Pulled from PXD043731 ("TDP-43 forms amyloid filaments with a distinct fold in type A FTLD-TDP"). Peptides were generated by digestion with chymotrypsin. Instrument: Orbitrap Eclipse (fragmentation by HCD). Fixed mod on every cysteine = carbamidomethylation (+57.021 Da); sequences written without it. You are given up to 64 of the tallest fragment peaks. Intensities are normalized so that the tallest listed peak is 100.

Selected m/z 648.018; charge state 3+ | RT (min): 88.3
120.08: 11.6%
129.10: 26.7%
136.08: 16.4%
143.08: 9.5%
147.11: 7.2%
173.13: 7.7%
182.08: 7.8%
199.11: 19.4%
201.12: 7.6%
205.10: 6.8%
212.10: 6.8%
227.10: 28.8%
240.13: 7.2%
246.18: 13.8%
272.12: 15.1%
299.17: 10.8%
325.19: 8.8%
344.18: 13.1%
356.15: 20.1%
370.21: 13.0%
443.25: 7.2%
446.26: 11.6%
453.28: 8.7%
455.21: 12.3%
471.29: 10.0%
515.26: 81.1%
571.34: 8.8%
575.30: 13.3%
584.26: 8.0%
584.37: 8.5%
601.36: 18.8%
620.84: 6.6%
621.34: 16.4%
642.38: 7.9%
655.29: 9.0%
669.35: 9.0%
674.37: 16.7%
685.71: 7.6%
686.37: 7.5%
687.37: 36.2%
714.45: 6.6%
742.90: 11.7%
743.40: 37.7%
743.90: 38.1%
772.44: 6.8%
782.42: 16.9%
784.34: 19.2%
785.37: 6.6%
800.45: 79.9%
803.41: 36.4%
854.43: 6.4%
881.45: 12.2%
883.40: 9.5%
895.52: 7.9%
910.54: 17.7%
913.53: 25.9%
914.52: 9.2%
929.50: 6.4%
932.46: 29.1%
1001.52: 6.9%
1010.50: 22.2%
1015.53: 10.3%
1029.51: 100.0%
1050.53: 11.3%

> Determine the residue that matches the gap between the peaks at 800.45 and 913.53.
Observed difference: 113.08. Matching residue: leucine or isoleucine (L/I). Residue mass: 113.08.

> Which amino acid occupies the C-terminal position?
Lysine, K.

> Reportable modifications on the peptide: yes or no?
The answer is no.

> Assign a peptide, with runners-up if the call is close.
ASAKLSELLPEEVEAEVK (confidence 99%)

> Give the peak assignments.
147.11 = y1, 246.18 = y2, 446.26 = y4, 575.30 = y5, 674.37 = y6, 803.41 = y7, 932.46 = y8, 1029.51 = y9, 515.26 = y9²⁺, 471.29 = b5, 687.37 = b7, 344.18 = b7²⁺, 800.45 = b8, 913.53 = b9, 129.10 = y1-H2O, 212.10 = b3-H2O, 453.28 = b5-H2O, 669.35 = b7-H2O, 895.52 = b9-H2O, 173.13 = int LS-CO, 199.11 = int PE-CO, 201.12 = int LS, 227.10 = int PE, 356.15 = int PEE, 443.25 = int LSEL, 455.21 = int PEEV, 584.26 = int PEEVE, 655.29 = int PEEVEA

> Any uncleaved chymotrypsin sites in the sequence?
The missed-cleavage count is 2, with no cut after L5 and L8.

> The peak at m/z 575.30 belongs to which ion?
Identity of m/z 575.30: y5 - the last 5 residues (EAEVK), charge 1+.